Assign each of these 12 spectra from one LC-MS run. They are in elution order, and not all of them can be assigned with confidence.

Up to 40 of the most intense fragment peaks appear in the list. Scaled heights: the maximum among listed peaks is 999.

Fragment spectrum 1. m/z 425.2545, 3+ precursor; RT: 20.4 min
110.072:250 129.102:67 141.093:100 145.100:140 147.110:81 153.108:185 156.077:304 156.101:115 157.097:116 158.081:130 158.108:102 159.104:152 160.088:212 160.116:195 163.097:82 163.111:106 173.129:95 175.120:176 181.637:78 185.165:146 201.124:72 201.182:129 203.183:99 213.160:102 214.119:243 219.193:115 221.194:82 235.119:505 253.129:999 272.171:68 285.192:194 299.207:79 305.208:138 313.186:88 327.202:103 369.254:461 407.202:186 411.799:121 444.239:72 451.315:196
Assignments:
y1: 175.120
b5^2: 444.239
Best hit: (itraq8)-RAPEEVIR
ID confidence: fair

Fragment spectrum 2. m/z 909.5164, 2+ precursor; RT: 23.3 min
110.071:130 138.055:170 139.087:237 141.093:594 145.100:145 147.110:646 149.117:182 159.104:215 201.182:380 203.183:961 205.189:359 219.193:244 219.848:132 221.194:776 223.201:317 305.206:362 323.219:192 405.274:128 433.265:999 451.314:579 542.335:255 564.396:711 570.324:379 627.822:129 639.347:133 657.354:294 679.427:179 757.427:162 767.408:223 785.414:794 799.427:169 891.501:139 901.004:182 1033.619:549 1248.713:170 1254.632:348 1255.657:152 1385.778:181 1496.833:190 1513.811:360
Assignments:
y1: 451.314
y2: 564.396
y3: 679.427
y7: 1033.619
y9: 1248.713
y10: 1385.778
b1: 433.265
b2: 570.324
b3: 657.354
b4: 785.414
b9: 1254.632
b9^2: 627.822
b3-H2O: 639.347
b4-H2O: 767.408
a1: 405.274
a2: 542.335
precursor-NH3^2: 901.004
H immonium: 110.071
Best hit: (itraq8)-QHSQPASVDLK(itraq8)
ID confidence: firm
Monoisotopic mass: 1817.0257 Da
From protein: Alpha-mannosidase (C7M84_021358, A0A3R7QZR3)
Protein positions: 958-968
Residues whose order the peaks leave open: P5-V8

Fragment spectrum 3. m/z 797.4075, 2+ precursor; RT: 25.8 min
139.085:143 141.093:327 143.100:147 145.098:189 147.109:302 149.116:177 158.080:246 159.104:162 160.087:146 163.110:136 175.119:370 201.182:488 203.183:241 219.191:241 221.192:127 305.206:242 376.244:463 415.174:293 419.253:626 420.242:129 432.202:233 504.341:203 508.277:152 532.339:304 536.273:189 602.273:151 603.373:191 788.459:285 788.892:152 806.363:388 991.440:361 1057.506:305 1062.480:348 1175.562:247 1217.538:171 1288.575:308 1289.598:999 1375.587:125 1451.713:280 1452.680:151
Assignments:
y1: 175.119
y3: 432.202
y6: 806.363
y8: 991.440
y9: 1062.480
y10: 1175.562
b1: 419.253
b2: 532.339
b3: 603.373
b5: 788.459
y3-NH3: 415.174
a2: 504.341
precursor-NH3^2: 788.892
Best hit: (itraq8)-NLAGQPNYPC(cam)R
ID confidence: firm
Monoisotopic mass: 1592.8036 Da
From protein: Transmembrane 9 superfamily member (C7M84_017299, A0A423SKL2)
Protein positions: 178-188
Residues whose order the peaks leave open: G4-Q5, P6-Y8, P9-C10

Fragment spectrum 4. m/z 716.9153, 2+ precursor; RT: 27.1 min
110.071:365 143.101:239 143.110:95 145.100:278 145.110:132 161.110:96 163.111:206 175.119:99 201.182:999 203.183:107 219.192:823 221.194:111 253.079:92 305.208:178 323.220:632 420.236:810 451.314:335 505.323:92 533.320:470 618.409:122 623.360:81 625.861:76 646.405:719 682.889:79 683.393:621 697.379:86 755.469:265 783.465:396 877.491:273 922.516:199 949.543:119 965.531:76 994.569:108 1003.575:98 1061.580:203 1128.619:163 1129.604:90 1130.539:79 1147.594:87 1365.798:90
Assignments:
y1: 451.314
y3: 623.360
b3: 697.379
Best hit: (itraq8)-TYQIGDK(itraq8)
ID confidence: good
Monoisotopic mass: 1431.8183 Da
Residues whose order the peaks leave open: T1-Q3, G5-D6

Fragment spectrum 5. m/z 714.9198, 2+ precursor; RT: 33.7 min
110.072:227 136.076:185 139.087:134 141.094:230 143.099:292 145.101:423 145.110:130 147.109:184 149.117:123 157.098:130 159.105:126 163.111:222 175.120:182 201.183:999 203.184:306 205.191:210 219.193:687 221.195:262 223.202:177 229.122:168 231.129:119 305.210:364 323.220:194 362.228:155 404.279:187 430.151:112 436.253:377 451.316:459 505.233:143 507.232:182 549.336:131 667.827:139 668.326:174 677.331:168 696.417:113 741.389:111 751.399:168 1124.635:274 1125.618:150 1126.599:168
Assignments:
y1: 451.316
b1: 436.253
b2: 549.336
b4: 751.399
whole tag: 305.210
Best hit: (itraq8)-MISDINK(itraq8)
ID confidence: good
Monoisotopic mass: 1427.8268 Da
From protein: Spectrin beta chain (C7M84_024728, A0A423U089)
Protein positions: 381-387
Residues whose order the peaks leave open: S3-D4, I5-N6

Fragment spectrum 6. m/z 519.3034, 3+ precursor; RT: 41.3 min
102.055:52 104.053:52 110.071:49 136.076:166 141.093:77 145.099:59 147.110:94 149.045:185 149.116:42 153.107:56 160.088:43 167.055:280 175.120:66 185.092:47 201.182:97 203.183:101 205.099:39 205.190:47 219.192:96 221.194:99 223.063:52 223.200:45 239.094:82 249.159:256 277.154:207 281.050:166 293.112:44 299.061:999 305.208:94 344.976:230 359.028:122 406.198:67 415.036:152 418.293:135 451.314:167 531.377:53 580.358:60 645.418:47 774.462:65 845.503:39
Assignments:
y1: 451.314
y2: 580.358
b1: 418.293
b2: 531.377
b3: 645.418
b4: 774.462
b5: 845.503
E immonium: 102.055
M immonium: 104.053
Best hit: (itraq8)-LLNEAMEK(itraq8)
ID confidence: good
Monoisotopic mass: 1554.8901 Da
From protein: Putative glyoxalase domain-containing protein 4 (C7M84_013300, A0A423SW97)
Protein positions: 120-127
Residues whose order the peaks leave open: none

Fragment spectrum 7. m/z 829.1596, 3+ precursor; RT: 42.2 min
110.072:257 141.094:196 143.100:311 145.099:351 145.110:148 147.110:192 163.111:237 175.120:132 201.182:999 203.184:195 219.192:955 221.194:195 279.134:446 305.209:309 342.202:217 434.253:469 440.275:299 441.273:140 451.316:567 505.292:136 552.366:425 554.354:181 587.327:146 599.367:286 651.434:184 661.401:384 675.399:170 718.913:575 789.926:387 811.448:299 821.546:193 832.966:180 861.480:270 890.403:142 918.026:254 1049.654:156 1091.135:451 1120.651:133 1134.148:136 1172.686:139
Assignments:
y1: 451.316
y2: 552.366
y3: 651.434
y5: 821.546
y7: 1049.654
b1: 434.253
b2: 505.292
b4: 675.399
b5^2: 554.354
b7^2: 661.401
b8^2: 718.913
b10^2: 832.966
b11^2: 861.480
b12^2: 918.026
Best hit: (itraq8)-EAGIK(itraq8)VDDVEGLVTK(itraq8)
ID confidence: firm
Monoisotopic mass: 2484.4567 Da
From protein: Electron transfer flavoprotein subunit beta (C7M84_007743, A0A3R7R0B0)
Protein positions: 233-247
Residues whose order the peaks leave open: G3-I4, V6-D7, V9-E10

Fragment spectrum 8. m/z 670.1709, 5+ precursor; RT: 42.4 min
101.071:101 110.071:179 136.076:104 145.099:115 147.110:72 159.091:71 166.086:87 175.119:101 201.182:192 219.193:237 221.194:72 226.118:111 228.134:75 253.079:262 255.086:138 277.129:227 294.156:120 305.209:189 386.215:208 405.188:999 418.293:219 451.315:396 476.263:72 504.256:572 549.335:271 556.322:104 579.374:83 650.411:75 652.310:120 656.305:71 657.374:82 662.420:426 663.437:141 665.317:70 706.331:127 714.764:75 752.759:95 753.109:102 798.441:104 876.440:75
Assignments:
y1: 175.119
y3: 386.215
y5: 556.322
y6: 657.374
b11^2: 798.441
b14^3: 752.759
Best hit: (itraq8)-TK(itraq8)EALGGADSGLK(itraq8)DFESATGIPNR
ID confidence: good
Monoisotopic mass: 3345.8297 Da
Residues whose order the peaks leave open: T1-G11, L12-D14, F15-A18, G20-I21, P22-N23

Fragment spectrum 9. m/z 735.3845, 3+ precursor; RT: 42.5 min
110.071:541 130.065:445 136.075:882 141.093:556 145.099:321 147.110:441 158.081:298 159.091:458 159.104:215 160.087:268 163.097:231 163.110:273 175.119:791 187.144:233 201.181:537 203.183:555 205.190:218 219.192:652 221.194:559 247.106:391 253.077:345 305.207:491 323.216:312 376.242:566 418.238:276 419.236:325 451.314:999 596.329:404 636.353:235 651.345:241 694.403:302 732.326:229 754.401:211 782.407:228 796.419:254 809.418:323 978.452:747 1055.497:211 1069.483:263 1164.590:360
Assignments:
y1: 451.314
b4: 796.419
Best hit: (itraq8)-TFDQNEALGLNDMK(itraq8)
ID confidence: tentative
Competing matches: (itraq8)-SENLPVSTC(cam)HRSIPFR - speculative

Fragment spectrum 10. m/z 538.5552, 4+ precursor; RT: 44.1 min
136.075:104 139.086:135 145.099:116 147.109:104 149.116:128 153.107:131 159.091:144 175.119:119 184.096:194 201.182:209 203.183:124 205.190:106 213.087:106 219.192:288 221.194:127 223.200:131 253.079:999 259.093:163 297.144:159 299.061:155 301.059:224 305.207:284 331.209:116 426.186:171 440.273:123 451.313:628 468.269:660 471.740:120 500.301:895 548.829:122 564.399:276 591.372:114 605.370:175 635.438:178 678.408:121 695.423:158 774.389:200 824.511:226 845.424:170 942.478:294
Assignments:
y1: 175.119
y3: 331.209
y7: 774.389
y8: 845.424
y9: 942.478
y9^2: 471.740
b3^2: 500.301
b4^2: 548.829
b5^2: 605.370
W immonium: 159.091
Best hit: (itraq8)-FK(itraq8)DPLPAGAWEGVR
ID confidence: firm
Monoisotopic mass: 2150.2098 Da
Residues whose order the peaks leave open: F1-D3, G8-E11, G12-V13

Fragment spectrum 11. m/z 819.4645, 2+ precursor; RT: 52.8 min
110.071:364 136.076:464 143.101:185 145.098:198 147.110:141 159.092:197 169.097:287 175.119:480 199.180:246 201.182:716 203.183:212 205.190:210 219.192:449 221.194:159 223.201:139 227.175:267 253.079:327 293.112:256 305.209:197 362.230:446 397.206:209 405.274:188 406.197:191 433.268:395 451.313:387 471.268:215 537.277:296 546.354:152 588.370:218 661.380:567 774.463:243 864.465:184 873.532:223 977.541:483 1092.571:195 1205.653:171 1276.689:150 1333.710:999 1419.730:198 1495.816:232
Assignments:
y1: 175.119
y4: 537.277
y7: 864.465
y8: 977.541
y9: 1092.571
y10: 1205.653
y11: 1276.689
b1: 362.230
b2: 433.268
b3: 546.354
b4: 661.380
b5: 774.463
b6: 873.532
a2: 405.274
Best hit: (itraq8)-GALDIVVENTFR
ID confidence: firm
Monoisotopic mass: 1636.9091 Da
Residues whose order the peaks leave open: V7-E8, N9-F11

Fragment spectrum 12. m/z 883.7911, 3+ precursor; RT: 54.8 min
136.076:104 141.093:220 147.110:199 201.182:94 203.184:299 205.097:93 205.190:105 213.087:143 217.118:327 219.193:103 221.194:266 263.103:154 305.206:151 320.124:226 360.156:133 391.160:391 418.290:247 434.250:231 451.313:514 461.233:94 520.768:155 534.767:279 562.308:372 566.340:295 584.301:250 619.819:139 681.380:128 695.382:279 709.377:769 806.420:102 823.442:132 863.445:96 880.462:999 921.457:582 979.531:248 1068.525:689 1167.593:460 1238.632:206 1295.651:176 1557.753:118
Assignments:
y1: 451.313
y2: 566.340
y3: 695.382
y4: 823.442
y5: 880.462
y6: 979.531
b1: 434.250
b2: 562.308
b3: 709.377
b5: 921.457
b6: 1068.525
b7: 1167.593
b8: 1238.632
b9: 1295.651
b11: 1557.753
y5-NH3: 863.445
a3: 681.380
internal GF: 205.097
internal PD: 213.087
internal DF: 263.103
internal GFD: 320.124
internal FPD: 360.156
internal AGFD: 391.160
Best hit: (itraq8)-EQFPDFVAGFDLVGQEDK(itraq8)
ID confidence: firm
Monoisotopic mass: 2648.3584 Da
From protein: Adenosine deaminase (C7M84_016424, A0A3R7LX68)
Protein positions: 126-143
Residues whose order the peaks leave open: P4-D5, F10-D11

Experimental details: Biological source: Penaeus vannamei. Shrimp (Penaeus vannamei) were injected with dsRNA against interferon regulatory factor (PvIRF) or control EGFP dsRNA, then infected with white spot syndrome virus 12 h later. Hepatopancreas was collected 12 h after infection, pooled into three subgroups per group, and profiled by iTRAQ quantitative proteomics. The sample: material: hepatopancreas; treatment: white spot syndrome virus infection; time: 12 h post infection. Proteins were cut into peptides with trypsin. Acquisition instrument: Q Exactive HF.